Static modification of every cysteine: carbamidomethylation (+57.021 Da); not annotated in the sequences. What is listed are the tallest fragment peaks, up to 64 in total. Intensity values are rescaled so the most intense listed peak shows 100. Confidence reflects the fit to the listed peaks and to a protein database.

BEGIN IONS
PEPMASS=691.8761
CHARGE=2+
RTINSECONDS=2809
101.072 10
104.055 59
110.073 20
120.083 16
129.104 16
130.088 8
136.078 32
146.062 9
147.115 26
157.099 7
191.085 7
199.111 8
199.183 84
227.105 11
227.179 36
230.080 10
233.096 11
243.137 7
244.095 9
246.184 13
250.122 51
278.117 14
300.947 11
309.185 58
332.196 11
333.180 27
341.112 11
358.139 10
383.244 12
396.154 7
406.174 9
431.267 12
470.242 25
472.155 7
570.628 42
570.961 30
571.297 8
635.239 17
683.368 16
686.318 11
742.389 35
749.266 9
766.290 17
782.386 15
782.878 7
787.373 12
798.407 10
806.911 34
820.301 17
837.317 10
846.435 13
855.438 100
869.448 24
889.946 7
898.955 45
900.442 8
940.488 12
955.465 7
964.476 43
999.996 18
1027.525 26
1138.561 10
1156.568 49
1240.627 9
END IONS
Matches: {"IIESAWNWHVK": "99%"}
PTMs: none
Theoretical neutral mass: 1381.7143 Da
Precursor mass error: +16.9 ppm
Bond coverage: 8 of 10
Measured neutral mass: 1381.738 Da
Ion assignments: Imm-H (110.073); y1-18 (129.104); y1-17 (130.088); y1 (147.115); a2 (199.183); b2 (227.179); y2 (246.184); y3 (383.244); y5 (683.368); y6 (869.448); y7 (940.488); y8 (1027.525); y9-18 (1138.561); y9 (1156.568)

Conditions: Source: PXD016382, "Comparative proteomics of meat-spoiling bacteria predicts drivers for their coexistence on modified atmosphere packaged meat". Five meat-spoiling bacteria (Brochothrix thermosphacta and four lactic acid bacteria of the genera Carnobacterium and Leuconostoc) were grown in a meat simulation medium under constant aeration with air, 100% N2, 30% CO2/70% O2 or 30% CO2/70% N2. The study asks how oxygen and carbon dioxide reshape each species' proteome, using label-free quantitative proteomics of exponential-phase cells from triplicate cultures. Sample conditions: material: bacterial cells; medium: meat simulation medium; time: exponential growth phase. Digested with trypsin. Which instrument and fragmentation? Q Exactive HF-X and HCD.